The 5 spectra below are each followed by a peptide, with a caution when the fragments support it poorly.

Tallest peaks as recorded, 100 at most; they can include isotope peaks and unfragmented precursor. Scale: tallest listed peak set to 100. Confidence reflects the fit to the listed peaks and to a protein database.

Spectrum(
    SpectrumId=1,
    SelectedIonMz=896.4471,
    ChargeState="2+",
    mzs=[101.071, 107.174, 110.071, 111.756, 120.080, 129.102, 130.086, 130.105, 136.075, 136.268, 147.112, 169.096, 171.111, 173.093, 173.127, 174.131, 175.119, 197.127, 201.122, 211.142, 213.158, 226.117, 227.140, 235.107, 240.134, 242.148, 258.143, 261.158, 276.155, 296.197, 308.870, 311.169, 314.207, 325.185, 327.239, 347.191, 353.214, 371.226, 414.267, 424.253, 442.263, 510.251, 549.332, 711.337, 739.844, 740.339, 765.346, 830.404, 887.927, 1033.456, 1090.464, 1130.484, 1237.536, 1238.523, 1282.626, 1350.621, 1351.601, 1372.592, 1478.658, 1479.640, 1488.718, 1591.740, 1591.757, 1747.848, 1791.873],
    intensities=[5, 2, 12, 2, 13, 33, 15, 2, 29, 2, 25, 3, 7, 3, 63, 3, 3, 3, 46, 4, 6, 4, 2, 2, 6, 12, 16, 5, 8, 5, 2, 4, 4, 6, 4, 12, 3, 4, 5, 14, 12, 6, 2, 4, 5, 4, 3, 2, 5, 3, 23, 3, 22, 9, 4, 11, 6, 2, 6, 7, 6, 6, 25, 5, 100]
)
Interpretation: not identified
Precursor neutral mass: 1790.880 Da

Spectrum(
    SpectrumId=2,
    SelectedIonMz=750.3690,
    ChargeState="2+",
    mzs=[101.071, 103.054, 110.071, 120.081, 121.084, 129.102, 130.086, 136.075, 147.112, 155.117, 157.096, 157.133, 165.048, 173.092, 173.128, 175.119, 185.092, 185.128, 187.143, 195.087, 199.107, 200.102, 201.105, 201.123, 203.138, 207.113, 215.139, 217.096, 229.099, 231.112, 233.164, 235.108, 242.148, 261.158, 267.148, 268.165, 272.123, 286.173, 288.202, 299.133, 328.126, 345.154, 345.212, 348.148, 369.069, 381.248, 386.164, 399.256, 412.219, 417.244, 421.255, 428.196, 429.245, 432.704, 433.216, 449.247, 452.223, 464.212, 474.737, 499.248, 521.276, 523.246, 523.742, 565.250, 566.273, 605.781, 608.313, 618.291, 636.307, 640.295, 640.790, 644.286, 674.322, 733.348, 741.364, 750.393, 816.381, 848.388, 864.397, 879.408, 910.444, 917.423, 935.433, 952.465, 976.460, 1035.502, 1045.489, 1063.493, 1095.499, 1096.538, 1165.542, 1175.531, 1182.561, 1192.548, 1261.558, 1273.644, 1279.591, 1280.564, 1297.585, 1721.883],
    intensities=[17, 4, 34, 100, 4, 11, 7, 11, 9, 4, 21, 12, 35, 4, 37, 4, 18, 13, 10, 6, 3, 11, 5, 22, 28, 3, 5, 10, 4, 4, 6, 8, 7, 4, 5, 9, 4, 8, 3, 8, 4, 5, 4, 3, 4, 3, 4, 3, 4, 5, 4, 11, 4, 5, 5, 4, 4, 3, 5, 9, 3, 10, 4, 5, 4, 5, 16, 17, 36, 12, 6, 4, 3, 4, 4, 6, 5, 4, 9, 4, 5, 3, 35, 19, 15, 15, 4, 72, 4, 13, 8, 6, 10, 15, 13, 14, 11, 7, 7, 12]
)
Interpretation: SPSNLHPMAQFSIA [99%]
PTMs: none
Molecular formula: C66H102N18O20S
Precursor mass error: -0.3 ppm
Precursor neutral mass: 1498.723 Da
Identified fragments:
120.081: Imm-F
1063.493: b10
173.128: int(SI-CO)
636.307: b6
935.433: b9
110.071: Imm-H
203.138: y2
201.123: int(SI)
157.096: a2
185.092: b2
618.291: b6-H2O
101.071: Imm-Q
608.313: a6
1192.548: b11-H2O
1035.502: a10
185.128: y2-H2O
1096.538: y10-H2O
640.295: b12-H2O²⁺
1279.591: b12-H2O
428.196: int(PMAQ)
200.102: int(AQ)
217.096: int(FS-H2O)
523.246: b10-H2O²⁺
864.397: b8
499.248: b5
235.108: int(FS)
299.133: int(PSN)
1297.585: b12
1280.564: b12-NH3
432.704: b8²⁺
201.105: int(PM-CO)
605.781: b11²⁺
733.348: b7
272.123: b3
412.219: int(PSNL)
121.084: Imm-F isotope
1045.489: b10-H2O
741.364: prec-H2O²⁺
229.099: int(PM)
452.223: int(SNLH)
386.164: b4
207.113: int(FS-CO)
917.423: b9-H2O

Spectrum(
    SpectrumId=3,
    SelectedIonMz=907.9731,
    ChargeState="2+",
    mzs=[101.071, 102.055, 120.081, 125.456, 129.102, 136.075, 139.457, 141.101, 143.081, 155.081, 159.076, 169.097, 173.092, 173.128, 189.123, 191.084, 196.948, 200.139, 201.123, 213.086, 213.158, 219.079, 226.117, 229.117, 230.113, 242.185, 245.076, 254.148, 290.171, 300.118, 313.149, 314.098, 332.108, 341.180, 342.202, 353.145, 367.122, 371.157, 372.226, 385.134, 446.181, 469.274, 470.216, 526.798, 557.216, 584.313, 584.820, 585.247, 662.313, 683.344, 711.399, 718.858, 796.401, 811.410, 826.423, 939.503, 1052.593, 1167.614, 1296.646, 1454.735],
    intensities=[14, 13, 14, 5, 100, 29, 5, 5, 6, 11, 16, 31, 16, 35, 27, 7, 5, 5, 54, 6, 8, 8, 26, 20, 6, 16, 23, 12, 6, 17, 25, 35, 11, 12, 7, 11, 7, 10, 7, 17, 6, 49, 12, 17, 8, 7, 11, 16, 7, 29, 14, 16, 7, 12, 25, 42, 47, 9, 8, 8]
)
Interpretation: KLPDSAVDLIDESAATVA [99%]
PTMs: none
Molecular formula: C78H131N19O30
Precursor mass error: +0.4 ppm
Precursor neutral mass: 1813.932 Da
Identified fragments:
1052.593: b10
939.503: b9
314.098: int(DES-H2O)
683.344: b13-H2O²⁺
189.123: y2
826.423: b8
526.798: b10²⁺
300.118: int(PDS)
718.858: b14-H2O²⁺
242.185: b2
585.247: int(PDSAVD)
711.399: b7
102.055: Imm-E
332.108: int(DES)
1167.614: b11
1296.646: b12
1454.735: b14
584.313: b11²⁺
342.202: int(DLI)
290.171: y3
230.113: int(SAA)

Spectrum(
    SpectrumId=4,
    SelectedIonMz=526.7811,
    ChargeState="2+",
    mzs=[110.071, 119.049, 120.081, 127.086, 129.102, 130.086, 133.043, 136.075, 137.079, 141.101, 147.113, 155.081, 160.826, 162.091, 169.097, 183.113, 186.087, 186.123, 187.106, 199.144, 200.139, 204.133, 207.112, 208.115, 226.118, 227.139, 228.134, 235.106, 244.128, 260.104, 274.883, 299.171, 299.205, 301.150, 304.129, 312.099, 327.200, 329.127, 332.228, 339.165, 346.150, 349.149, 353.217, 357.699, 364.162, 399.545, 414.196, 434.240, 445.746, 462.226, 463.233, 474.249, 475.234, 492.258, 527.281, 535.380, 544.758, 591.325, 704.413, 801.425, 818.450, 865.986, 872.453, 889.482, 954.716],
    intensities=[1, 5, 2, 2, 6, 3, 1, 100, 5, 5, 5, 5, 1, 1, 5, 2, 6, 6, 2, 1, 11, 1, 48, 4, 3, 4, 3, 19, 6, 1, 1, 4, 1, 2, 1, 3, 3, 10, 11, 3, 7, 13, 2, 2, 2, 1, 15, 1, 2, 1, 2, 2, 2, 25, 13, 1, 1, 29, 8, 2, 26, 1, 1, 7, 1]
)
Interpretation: YANLVC[Carbamidomethyl]K[Carbamidomethyl]K [70%]
Precursor neutral mass: 1051.548 Da
Identified fragments:
136.075: Imm-Y
207.112: a2
591.325: y4
818.450: y6
492.258: y3
235.106: b2
349.149: b3
200.139: int(NL-CO)
332.228: y2
704.413: y5
346.150: int(C[Carbamidomethyl]K[Carbamidomethyl])
889.482: y7
129.102: y1-H2O
186.087: int(AN)
137.079: Imm-Y isotope
147.113: y1
208.115: a2 isotope
299.171: int(ANL)
327.200: int(NLV)
228.134: int(NL)
130.086: y1-NH3
801.425: y6-NH3
475.234: y3-NH3
474.249: y3-H2O
133.043: Imm-C(cam)
872.453: y7-NH3
260.104: int(VC[Carbamidomethyl])

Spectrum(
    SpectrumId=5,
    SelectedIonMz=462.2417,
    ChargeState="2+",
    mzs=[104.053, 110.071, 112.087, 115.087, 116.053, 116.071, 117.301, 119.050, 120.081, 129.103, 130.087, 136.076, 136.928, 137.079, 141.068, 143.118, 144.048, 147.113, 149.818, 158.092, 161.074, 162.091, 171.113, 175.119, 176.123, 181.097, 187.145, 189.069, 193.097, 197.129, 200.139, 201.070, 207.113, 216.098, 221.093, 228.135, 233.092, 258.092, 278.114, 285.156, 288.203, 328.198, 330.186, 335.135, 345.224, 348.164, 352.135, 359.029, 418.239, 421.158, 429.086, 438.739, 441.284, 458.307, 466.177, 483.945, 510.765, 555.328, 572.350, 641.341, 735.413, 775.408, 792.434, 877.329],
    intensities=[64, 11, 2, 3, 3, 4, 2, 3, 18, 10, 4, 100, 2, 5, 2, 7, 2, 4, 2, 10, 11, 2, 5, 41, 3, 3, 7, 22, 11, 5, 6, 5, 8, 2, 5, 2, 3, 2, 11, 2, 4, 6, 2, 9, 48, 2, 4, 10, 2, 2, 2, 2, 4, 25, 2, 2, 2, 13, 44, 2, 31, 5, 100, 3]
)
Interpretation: no peptide assigned
Precursor neutral mass: 922.469 Da

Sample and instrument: Sample organism: Saccharomycopsis capsularis. Digest: trypsin. The instrument in this experiment was Q Exactive. These are deconvoluted peaks, so an ion of higher charge, the precursor included, can appear at its 1+ m/z.